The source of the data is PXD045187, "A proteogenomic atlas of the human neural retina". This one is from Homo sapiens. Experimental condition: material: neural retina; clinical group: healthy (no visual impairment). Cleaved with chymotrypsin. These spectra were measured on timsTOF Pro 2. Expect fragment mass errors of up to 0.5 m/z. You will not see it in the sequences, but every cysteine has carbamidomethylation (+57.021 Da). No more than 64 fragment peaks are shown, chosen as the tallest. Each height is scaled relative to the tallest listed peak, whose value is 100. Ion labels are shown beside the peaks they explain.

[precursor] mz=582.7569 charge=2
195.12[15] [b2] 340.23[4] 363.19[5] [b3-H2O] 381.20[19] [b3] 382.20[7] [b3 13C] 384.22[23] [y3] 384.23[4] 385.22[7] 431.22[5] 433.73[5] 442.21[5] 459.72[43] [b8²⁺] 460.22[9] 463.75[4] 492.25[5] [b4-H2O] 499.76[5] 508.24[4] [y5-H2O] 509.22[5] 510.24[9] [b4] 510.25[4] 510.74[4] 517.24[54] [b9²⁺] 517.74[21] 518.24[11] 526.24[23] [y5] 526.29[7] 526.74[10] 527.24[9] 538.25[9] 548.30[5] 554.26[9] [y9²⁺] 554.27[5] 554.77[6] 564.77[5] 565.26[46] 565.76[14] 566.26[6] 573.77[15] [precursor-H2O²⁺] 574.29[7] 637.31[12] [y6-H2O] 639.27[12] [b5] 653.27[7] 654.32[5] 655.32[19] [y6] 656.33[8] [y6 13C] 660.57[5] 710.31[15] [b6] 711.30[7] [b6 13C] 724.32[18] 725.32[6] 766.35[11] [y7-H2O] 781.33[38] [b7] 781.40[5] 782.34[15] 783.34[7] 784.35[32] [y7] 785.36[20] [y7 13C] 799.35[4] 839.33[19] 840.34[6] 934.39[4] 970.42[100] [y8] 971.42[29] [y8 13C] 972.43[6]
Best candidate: GHWEEAAHDL [99%]
Mods: none; Monoisotopic mass: 1163.4996 Da; Explained intensity: 62%; Cleavages seen: 9 of 9; Observed mass: 1163.499 Da; Order not fixed by the main ion series: none